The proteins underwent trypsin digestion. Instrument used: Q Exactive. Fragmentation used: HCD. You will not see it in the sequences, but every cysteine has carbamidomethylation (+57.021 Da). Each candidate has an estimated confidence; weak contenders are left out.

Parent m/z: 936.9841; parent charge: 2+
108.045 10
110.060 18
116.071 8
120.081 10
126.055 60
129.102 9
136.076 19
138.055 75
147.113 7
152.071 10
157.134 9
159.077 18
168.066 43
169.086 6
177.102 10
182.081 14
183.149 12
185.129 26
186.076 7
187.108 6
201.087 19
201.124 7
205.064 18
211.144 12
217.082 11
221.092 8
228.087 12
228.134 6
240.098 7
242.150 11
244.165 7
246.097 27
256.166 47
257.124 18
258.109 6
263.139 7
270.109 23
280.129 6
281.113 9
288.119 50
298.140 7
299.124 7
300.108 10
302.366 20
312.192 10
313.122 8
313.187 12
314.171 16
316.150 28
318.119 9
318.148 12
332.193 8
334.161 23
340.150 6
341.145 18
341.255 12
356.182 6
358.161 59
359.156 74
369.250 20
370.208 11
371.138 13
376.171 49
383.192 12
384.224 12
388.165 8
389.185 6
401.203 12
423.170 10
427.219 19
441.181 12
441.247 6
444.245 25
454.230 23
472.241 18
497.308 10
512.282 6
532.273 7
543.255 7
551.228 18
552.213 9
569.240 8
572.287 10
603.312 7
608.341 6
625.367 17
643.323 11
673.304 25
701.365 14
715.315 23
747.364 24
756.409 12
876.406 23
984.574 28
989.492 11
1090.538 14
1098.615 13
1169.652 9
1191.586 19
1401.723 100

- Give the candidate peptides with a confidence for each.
  ASEALPLTTIEGSAAEANK
Certainty: confident, 99%

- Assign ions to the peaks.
  129.102,y1-H2O
147.113,y1
159.077,b2
270.109,b3-H2O
288.119,b3
312.192,internal-PLT
314.171,internal-EAL
332.193,y3
341.145,b4-H2O
359.156,b4
401.203,internal-SEAL
444.245,a5
454.230,b5-H2O
472.241,b5
532.273,y5
603.312,y6
701.365,y14++
747.364,y8
876.406,y9
989.492,y10
1090.538,y11
1191.586,y12
1401.723,y14

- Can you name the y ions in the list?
  y1, y3, y5, y6, y8, y9, y10, y11, y12 and y14.